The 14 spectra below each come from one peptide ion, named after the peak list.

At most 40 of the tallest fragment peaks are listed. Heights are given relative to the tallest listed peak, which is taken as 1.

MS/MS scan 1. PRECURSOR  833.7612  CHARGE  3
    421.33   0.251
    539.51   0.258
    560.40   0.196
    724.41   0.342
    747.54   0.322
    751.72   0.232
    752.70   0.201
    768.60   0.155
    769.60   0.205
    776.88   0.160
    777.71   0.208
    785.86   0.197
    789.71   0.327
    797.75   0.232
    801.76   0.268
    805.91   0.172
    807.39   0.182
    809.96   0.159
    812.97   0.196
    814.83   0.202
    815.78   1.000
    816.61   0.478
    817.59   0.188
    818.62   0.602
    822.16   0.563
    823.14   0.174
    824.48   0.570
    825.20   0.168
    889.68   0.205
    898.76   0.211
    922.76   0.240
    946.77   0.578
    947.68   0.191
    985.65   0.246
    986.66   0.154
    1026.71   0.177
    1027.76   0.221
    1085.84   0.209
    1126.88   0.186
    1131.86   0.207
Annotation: 747.54 is y7, 818.62 is y8, 889.68 is y9, 946.77 is y10, 1131.86 is y12, 922.76 is y18^2, 769.60 is b7, 1126.88 is b10, 777.71 is b14^2, 539.51 is b5-H2O, 768.60 is b14-H2O^2, 947.68 is y10 13C
Ranking: {"EKLDAVLDLENQGQGAASQSNALK": "90%"}
Intensity explained: 30%
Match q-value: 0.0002
Observed mass: 2498.262 Da

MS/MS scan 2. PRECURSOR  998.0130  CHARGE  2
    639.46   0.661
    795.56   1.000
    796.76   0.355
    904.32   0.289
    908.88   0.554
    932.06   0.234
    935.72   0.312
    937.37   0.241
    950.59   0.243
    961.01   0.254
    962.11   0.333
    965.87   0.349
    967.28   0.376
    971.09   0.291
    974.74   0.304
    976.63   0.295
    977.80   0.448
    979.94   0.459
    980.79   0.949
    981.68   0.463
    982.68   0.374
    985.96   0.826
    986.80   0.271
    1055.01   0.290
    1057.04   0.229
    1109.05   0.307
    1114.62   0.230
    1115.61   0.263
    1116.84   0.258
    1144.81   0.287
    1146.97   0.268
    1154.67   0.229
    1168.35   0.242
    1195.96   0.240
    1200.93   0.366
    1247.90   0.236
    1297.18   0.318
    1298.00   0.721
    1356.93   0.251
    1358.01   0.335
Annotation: 639.46 is y6, 795.56 is y8, 908.88 is y9, 1109.05 is y11, 1195.96 is y12, 974.74 is b9, 1200.93 is b11, 1356.93 is b13
Ranking: {"NVDALTWSSLIGVYGSQGK": "90%"}
Intensity explained: 25%
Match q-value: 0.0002
Observed mass: 1994.011 Da

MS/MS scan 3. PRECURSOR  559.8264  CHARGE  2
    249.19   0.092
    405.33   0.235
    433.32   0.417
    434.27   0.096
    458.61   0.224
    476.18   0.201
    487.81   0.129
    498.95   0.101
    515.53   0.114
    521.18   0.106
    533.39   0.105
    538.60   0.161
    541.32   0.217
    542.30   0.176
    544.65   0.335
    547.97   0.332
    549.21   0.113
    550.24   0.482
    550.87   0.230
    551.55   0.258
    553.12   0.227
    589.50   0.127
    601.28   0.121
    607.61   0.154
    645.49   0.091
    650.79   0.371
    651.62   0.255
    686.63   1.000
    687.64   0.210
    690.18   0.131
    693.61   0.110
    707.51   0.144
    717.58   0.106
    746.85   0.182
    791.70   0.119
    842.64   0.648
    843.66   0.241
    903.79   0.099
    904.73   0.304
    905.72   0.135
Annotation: 476.18 is y4, 589.50 is y5, 686.63 is y6, 842.64 is y8, 433.32 is b4, 249.19 is a2, 405.33 is a4, 550.87 is precursor-H2O^2, 434.27 is b4 13C, 687.64 is y6 13C, 843.66 is y8 13C
Ranking: {"LYGVPLTDLK": "90%"}
Intensity explained: 39%
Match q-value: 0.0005
Observed mass: 1117.638 Da

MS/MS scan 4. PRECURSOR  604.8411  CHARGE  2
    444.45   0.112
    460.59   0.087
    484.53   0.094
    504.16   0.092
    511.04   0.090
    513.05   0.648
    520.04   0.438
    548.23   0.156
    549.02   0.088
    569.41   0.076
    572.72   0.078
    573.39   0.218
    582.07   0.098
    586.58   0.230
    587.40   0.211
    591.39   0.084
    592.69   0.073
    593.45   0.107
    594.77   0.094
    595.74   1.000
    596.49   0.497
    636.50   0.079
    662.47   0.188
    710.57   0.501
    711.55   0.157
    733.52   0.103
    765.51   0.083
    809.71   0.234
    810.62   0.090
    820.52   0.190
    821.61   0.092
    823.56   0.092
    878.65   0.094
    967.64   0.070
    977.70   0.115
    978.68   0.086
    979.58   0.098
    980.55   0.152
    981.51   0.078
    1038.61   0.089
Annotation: 444.45 is y4, 573.39 is y5, 710.57 is y6, 809.71 is y7, 513.05 is y9^2, 636.50 is b6, 765.51 is b7, 878.65 is b8, 977.70 is b9, 595.74 is precursor-H2O^2, 711.55 is y6 13C, 810.62 is y7 13C, 978.68 is b9 13C
Ranking: {"LASQVHEIVGR": "99%"}
Intensity explained: 48%
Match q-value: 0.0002
Observed mass: 1207.668 Da

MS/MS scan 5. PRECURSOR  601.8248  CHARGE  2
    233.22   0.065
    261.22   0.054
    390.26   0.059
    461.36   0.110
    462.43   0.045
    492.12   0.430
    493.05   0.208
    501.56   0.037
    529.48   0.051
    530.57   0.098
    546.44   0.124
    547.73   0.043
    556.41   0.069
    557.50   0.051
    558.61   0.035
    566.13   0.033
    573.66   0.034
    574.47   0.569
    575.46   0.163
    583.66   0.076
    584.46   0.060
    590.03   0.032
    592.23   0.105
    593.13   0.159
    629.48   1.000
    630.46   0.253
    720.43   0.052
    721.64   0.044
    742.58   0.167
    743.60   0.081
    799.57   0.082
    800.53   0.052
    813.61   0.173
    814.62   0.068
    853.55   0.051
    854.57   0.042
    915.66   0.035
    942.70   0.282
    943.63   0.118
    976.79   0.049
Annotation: 629.48 is y5, 742.58 is y6, 813.61 is y7, 942.70 is y8, 261.22 is b2, 390.26 is b3, 461.36 is b4, 574.47 is b5, 800.53 is b7, 915.66 is b8, 556.41 is b5-H2O, 233.22 is a2, 546.44 is a5, 593.13 is precursor-H2O^2, 462.43 is b4 13C, 575.46 is b5 13C, 630.46 is y5 13C, 743.60 is y6 13C, 814.62 is y7 13C, 943.63 is y8 13C
Ranking: {"FLEALPEDLR": "99%"}
Intensity explained: 69%
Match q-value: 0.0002
Observed mass: 1201.635 Da

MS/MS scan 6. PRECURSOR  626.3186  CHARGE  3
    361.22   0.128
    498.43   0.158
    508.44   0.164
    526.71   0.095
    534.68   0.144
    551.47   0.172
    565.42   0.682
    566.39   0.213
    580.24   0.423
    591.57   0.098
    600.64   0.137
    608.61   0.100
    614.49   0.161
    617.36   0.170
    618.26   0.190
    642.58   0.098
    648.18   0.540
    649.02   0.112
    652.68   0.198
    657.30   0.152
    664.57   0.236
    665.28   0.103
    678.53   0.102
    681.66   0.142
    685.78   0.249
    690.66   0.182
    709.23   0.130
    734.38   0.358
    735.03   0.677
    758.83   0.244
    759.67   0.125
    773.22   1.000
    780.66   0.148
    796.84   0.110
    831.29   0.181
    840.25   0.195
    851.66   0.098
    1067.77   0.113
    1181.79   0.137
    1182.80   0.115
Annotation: 361.22 is y3, 508.44 is y4, 565.42 is y5, 678.53 is y6, 526.71 is y11^2, 690.66 is y15^2, 840.25 is y18^2, 498.43 is b5, 642.58 is b7, 600.64 is b14^2, 657.30 is b15^2, 685.78 is b16^2, 591.57 is b14-H2O^2, 648.18 is b15-H2O^2, 614.49 is a7, 566.39 is y5 13C
Ranking: {"VVDALGSAIDGGGSLGFGER": "90%"}
Intensity explained: 38%
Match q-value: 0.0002
Observed mass: 1875.934 Da

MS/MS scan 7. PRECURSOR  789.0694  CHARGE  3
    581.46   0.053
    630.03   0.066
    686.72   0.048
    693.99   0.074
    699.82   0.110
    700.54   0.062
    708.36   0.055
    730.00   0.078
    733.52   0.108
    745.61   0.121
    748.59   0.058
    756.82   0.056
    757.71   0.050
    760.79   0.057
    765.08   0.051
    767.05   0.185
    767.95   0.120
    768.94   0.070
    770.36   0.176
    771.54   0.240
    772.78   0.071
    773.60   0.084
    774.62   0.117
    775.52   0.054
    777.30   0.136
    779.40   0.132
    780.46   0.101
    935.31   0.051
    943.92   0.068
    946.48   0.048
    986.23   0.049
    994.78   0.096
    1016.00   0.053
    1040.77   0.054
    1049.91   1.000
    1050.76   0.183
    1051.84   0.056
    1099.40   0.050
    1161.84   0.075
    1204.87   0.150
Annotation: 994.78 is y10, 1204.87 is y12, 767.05 is y15^2, 1049.91 is y20^2, 1099.40 is y21^2, 733.52 is y21^3, 1161.84 is b11, 686.72 is b13^2, 730.00 is b14^2, 774.62 is y8-H2O, 775.52 is y8-H2O 13C
Ranking: {"APVPDQKPQEAPISDTVADATSK": "90%"}
Intensity explained: 44%
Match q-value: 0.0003
Observed mass: 2364.186 Da

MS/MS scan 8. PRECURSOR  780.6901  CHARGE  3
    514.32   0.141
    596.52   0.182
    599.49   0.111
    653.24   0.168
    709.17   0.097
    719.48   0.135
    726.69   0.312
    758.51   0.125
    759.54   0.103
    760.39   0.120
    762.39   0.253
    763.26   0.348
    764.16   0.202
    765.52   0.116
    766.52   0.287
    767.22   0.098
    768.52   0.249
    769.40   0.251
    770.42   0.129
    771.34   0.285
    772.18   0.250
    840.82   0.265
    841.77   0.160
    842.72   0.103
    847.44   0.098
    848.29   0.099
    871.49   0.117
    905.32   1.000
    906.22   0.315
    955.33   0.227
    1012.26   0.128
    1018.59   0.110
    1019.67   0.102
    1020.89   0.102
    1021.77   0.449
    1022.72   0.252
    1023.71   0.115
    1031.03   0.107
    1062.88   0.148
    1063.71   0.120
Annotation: 596.52 is y11^2, 726.69 is y13^2, 905.32 is y16^2, 1012.26 is y18^2, 1062.88 is y19^2
Ranking: {"ESTDVEDLFISHIAGM[+15.9949]DAM[+15.9949]AR": "90%"}
Intensity explained: 22%
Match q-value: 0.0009
Observed mass: 2339.048 Da

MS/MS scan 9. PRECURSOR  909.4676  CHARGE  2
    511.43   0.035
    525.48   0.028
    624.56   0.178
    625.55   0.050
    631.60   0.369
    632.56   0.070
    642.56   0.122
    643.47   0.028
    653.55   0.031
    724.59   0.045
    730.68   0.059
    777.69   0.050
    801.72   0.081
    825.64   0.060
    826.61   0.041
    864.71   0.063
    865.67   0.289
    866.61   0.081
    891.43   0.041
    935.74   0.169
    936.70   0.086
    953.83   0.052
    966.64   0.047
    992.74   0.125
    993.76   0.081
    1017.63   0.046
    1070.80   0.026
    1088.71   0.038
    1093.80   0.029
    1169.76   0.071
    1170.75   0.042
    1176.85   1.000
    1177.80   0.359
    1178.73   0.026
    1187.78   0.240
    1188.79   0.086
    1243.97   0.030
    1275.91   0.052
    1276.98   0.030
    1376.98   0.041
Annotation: 631.60 is y5, 730.68 is y6, 801.72 is y7, 1243.97 is y12, 777.69 is y14^2, 1017.63 is b9, 1088.71 is b10, 1187.78 is b11, 1169.76 is b11-H2O, 632.56 is y5 13C, 1188.79 is b11 13C
Ranking: {"TYYM[+15.9949]SGGQIAVPIVFR": "90%"}
Intensity explained: 26%
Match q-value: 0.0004
Observed mass: 1816.921 Da

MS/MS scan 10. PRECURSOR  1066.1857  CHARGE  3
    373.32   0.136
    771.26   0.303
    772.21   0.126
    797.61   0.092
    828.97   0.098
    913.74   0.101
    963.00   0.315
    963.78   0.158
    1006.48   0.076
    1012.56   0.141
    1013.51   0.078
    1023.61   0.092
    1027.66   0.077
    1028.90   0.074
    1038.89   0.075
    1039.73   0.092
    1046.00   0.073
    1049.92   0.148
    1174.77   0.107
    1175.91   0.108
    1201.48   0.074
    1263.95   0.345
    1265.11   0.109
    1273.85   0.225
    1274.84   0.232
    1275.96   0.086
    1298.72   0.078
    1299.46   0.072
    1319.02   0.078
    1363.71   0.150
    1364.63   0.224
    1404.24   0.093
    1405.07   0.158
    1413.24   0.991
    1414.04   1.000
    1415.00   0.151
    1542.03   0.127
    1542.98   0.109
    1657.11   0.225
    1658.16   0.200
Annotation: 373.32 is y3, 797.61 is y7, 1027.66 is y9, 1174.77 is y10, 1273.85 is y11, 771.26 is y14^2, 1542.03 is b14, 1657.11 is b15, 1298.72 is b24^2, 1319.02 is y24-H2O^2, 1038.89 is b10-H2O, 1039.73 is b10-NH3, 1542.98 is b14 13C, 1658.16 is b15 13C
Ranking: {"ALETQEPVTSKDELDPAVVM[+15.9949]DDPVEVPEK": "90%"}
Intensity explained: 27%
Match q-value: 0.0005
Observed mass: 3195.535 Da

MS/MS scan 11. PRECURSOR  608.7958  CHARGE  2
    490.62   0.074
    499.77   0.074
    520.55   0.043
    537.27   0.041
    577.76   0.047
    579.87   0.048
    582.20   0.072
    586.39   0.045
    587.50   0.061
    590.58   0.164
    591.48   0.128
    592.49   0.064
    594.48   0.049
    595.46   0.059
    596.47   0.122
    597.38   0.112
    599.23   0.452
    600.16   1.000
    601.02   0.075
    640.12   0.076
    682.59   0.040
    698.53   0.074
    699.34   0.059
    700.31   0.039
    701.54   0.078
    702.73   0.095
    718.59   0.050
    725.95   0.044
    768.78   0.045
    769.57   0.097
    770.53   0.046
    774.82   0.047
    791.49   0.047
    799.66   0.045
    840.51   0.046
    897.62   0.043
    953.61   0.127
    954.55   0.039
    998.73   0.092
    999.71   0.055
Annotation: 897.62 is y9, 998.73 is y10, 769.57 is y7 or b8, 600.16 is precursor-H2O^2, 999.71 is y10 13C
Ranking: {"FATGASFSVDSK": "90%"}
Intensity explained: 32%
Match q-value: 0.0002
Observed mass: 1215.577 Da

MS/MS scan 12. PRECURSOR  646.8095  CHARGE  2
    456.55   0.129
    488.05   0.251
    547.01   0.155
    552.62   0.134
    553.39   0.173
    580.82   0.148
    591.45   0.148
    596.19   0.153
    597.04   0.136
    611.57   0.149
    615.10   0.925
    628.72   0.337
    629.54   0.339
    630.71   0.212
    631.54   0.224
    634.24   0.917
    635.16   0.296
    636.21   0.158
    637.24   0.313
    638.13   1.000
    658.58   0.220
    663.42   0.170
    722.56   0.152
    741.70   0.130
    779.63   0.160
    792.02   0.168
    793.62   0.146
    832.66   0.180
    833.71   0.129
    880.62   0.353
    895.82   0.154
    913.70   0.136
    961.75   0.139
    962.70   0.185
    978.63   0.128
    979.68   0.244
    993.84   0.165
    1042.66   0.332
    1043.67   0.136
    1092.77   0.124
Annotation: 591.45 is y5, 722.56 is y6, 880.62 is y8, 979.68 is y9, 1092.77 is y10, 547.01 is y10^2, 553.39 is b6-H2O, 638.13 is precursor-H2O^2
Ranking: {"EAIVSAMEESAR": "99%"}
Intensity explained: 24%
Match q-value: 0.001
Observed mass: 1291.604 Da

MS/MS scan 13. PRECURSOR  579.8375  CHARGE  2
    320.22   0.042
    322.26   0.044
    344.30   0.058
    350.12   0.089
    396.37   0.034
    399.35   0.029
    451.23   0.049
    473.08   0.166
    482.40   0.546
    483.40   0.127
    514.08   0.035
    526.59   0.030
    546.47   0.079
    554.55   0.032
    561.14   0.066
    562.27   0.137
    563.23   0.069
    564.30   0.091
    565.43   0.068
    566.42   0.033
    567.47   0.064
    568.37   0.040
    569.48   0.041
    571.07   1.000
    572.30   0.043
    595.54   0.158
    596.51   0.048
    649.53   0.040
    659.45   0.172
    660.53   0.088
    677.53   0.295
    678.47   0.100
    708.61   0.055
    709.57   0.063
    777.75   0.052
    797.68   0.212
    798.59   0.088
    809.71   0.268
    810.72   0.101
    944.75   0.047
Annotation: 482.40 is y4, 595.54 is y5, 708.61 is y6, 809.71 is y7, 350.12 is b2, 451.23 is b3, 564.30 is b4, 677.53 is b5, 546.47 is b4-H2O, 659.45 is b5-H2O, 322.26 is a2, 649.53 is a5, 571.07 is precursor-H2O^2, 483.40 is y4 13C, 596.51 is y5 13C, 660.53 is b5-H2O 13C, 678.47 is b5 13C, 810.72 is y7 13C
Ranking: {"YWTILPPLR": "99%"}
Intensity explained: 70%
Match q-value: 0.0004
Observed mass: 1157.660 Da

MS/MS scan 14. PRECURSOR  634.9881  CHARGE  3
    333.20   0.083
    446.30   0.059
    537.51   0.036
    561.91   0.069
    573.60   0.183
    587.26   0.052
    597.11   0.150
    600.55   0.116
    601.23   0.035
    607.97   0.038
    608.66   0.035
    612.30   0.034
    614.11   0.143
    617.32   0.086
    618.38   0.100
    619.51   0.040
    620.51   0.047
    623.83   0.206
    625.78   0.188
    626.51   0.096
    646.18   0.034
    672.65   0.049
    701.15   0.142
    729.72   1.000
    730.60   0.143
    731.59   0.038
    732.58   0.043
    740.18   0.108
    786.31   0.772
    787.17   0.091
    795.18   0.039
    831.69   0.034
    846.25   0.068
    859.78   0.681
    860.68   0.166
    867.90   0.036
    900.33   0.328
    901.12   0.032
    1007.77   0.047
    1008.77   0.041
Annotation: 587.26 is y11^2, 672.65 is y13^2, 701.15 is y14^2, 729.72 is y15^2, 786.31 is y16^2, 859.78 is y17^2, 573.60 is y17^3, 597.11 is y18^3, 333.20 is b3, 446.30 is b4
Ranking: {"NAM[+15.9949]LGGAVTGALVSFGEHR": "90%"}
Intensity explained: 56%
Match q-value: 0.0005
Observed mass: 1901.942 Da

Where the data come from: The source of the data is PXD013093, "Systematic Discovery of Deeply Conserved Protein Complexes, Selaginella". Origin (species): Selaginella moellendorffii. The proteins underwent trypsin digestion. Run on Orbitrap Fusion Lumos. The fragment scans are low resolution (about ±0.5 m/z).